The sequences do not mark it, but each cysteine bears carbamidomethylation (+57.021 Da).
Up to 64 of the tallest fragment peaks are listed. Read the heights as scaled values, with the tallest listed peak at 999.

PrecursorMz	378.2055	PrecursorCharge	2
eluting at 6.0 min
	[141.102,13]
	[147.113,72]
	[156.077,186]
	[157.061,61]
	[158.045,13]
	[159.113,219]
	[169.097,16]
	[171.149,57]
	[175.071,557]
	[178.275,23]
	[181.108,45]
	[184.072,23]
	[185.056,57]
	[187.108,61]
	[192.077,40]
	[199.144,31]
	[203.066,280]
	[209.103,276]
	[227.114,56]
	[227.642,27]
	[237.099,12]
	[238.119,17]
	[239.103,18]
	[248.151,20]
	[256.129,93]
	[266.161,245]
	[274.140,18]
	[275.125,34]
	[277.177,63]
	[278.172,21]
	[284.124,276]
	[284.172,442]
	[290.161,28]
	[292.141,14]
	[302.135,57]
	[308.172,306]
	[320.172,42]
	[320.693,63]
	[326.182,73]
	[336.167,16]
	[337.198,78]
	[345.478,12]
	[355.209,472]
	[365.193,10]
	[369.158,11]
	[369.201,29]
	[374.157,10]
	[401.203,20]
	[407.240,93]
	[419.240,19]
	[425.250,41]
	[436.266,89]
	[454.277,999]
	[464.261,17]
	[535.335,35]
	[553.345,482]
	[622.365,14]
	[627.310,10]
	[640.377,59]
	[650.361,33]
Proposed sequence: DSVVAHK (confidence 0.99)
Molecular formula: C32H54N10O11 | Monoisotopic mass: 754.3974 Da | Cleavages seen: 6 of 6 | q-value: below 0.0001 | Measured neutral mass: 754.396 Da | Order not shown by the fragments: none
Peak annotations: 454.277 is y(4) | 175.071 is a(2) | 553.345 is y(5) | 355.209 is y(3) | 284.172 is y(2) | 308.172 is int VAH | 203.066 is b(2) | 284.124 is b(3)-H2O | 209.103 is int AH | 266.161 is y(2)-H2O | 159.113 is int SV-CO | 407.240 is int VVAH | 436.266 is y(4)-H2O | 337.198 is y(3)-H2O | 147.113 is y(1) | 277.177 is y(5)++ | 320.693 is y(6)++ | 187.108 is int SV | 640.377 is y(6) | 185.056 is b(2)-H2O | 171.149 is int VV-CO | 302.135 is b(3) | 181.108 is int AH-CO | 199.144 is int VV | 369.201 is parent-H2O++ | 227.642 is y(4)++ | 401.203 is b(4) | 274.140 is a(3) | 169.097 is int SV-H2O | 622.365 is y(6)-H2O

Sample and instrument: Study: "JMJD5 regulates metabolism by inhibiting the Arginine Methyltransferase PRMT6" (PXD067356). Species in the dataset: Homo sapiens and Mus musculus. Digested with trypsin. Instrument: Orbitrap Fusion Lumos; fragmentation: HCD.